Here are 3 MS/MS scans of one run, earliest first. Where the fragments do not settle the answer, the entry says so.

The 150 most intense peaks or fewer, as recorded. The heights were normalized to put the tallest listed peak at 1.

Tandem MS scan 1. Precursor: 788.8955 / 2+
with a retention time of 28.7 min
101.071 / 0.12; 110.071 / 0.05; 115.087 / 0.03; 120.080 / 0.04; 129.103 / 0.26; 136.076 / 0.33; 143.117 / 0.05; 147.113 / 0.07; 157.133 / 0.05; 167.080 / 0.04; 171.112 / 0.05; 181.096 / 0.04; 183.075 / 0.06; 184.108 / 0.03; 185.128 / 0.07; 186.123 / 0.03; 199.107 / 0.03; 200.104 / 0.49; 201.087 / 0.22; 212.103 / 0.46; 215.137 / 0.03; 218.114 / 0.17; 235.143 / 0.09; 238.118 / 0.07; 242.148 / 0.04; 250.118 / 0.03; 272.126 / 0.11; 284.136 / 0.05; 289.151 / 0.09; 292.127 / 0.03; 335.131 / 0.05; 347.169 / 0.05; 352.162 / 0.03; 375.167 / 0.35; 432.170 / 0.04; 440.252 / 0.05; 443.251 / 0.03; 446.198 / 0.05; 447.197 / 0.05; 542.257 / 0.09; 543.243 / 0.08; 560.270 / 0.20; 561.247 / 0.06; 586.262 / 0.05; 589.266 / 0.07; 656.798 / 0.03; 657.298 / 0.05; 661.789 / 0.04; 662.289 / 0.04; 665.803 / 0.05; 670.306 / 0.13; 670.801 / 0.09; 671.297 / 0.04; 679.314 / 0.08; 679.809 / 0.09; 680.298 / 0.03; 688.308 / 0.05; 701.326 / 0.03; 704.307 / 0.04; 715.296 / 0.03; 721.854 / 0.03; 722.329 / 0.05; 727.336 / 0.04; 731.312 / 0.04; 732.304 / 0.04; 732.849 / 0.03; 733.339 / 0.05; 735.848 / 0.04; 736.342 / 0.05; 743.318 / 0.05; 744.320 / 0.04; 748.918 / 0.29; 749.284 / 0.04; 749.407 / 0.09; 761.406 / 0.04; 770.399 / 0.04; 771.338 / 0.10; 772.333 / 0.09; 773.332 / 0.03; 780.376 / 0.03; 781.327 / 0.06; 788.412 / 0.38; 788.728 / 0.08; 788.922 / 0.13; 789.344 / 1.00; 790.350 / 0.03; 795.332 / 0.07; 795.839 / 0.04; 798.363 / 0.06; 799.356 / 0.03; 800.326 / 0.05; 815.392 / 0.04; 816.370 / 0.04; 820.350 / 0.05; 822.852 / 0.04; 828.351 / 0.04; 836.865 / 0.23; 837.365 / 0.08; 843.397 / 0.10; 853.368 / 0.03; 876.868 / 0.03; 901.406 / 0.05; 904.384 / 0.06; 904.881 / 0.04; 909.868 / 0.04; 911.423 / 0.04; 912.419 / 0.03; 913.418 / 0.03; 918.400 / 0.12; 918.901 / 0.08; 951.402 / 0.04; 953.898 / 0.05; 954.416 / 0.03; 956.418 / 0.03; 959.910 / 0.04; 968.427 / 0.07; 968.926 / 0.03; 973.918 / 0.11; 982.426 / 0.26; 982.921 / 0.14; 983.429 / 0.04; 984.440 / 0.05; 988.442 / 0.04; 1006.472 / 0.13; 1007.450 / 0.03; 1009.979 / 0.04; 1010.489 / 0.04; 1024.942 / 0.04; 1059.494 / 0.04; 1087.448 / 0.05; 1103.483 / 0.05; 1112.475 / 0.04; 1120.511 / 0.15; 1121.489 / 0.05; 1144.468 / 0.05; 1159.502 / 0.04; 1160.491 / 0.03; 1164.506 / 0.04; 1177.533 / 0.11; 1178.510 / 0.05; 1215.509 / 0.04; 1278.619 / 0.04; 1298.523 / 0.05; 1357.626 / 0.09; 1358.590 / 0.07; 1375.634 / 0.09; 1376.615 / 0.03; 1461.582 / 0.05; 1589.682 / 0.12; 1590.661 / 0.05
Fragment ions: none
Top hit: unknown

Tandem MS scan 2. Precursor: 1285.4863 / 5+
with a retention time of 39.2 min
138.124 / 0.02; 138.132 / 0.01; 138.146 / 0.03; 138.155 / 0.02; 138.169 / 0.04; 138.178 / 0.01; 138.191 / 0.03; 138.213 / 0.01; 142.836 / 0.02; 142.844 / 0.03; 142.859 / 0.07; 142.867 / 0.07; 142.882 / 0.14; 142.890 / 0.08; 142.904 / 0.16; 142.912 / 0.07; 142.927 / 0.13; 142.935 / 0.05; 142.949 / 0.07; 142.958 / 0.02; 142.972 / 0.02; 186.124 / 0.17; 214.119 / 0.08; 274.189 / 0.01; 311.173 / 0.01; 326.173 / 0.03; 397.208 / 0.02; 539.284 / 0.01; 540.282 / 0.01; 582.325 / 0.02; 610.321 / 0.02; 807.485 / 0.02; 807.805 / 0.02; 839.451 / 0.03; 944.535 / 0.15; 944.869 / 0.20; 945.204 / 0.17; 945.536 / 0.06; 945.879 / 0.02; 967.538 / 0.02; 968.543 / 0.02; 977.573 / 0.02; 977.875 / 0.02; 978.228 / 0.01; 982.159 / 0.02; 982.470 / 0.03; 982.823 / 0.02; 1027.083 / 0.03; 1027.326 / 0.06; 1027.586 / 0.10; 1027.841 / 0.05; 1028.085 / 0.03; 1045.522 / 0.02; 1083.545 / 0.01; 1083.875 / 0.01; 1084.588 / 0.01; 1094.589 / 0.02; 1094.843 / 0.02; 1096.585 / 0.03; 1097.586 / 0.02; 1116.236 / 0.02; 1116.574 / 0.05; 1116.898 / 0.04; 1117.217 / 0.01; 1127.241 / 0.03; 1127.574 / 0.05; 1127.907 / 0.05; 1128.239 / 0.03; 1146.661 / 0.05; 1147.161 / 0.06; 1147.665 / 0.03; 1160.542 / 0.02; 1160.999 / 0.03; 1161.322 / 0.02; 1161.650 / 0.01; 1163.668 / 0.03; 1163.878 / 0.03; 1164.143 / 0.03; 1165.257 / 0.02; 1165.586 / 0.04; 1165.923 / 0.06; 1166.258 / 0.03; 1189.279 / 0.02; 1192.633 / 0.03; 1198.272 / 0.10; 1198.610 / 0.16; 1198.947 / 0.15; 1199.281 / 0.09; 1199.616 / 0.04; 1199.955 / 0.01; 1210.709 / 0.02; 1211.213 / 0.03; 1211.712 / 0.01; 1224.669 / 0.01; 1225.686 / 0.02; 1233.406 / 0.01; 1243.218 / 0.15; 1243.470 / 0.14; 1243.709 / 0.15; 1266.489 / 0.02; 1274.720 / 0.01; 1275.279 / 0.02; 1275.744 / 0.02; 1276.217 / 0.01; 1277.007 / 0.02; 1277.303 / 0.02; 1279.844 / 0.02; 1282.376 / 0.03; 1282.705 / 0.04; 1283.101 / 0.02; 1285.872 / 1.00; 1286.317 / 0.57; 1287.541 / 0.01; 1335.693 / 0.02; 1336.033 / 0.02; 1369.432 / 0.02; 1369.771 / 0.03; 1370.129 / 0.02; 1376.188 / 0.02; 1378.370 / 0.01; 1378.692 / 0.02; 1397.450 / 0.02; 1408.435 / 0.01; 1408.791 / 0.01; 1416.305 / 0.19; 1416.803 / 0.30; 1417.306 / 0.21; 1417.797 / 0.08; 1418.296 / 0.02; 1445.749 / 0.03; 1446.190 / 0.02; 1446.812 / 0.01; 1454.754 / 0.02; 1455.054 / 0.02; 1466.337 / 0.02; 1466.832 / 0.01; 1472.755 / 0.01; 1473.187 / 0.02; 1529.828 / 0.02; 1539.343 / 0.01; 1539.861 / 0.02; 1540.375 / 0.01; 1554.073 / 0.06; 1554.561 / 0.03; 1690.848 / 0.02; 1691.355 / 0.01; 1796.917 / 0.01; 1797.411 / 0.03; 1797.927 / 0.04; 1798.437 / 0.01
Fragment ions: none
Top hit: unassigned

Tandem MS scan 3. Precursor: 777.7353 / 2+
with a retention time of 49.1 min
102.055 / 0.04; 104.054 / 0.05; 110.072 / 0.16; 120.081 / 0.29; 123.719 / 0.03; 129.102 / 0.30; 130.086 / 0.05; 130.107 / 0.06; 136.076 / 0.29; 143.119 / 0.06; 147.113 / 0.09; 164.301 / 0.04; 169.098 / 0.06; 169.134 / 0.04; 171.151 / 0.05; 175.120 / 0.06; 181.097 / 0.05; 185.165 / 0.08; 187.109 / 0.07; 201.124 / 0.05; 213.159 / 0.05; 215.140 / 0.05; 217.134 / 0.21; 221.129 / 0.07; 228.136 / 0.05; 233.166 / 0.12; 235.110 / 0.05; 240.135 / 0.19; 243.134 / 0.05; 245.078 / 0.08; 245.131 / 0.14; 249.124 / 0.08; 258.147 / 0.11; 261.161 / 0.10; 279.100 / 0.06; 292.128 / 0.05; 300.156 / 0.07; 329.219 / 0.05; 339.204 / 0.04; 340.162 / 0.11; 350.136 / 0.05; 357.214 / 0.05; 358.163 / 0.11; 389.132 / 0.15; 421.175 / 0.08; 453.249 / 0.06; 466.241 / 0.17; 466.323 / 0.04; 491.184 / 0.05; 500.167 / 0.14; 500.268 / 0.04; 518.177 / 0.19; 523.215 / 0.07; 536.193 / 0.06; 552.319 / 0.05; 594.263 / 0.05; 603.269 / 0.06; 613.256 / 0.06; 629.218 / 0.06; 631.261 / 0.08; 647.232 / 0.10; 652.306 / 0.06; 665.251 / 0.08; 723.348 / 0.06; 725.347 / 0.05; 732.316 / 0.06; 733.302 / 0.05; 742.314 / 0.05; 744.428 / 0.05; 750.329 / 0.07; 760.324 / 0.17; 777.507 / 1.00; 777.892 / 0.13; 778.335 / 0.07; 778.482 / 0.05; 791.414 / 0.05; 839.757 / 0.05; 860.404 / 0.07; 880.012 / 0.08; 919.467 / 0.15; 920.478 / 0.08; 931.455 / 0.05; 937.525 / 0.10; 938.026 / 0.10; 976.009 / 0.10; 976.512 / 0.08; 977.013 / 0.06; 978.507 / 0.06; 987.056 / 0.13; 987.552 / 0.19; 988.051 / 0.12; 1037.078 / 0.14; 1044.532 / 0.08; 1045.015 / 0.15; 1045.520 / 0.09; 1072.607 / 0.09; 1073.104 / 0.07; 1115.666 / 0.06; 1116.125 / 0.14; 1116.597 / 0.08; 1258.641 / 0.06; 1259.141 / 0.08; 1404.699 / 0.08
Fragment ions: none
Top hit: none found

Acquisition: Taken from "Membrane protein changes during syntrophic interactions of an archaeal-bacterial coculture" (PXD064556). The study's record names Nitratidesulfovibrio vulgaris str. Hildenborough and Methanococcus maripaludis S2. Experimental condition: treatment: monoculture; material: whole cells; medium: CCMA medium, anaerobic, 37 °C; time: stationary phase. Cleavage enzyme: trypsin. Acquisition: HCD on Orbitrap Exploris 480.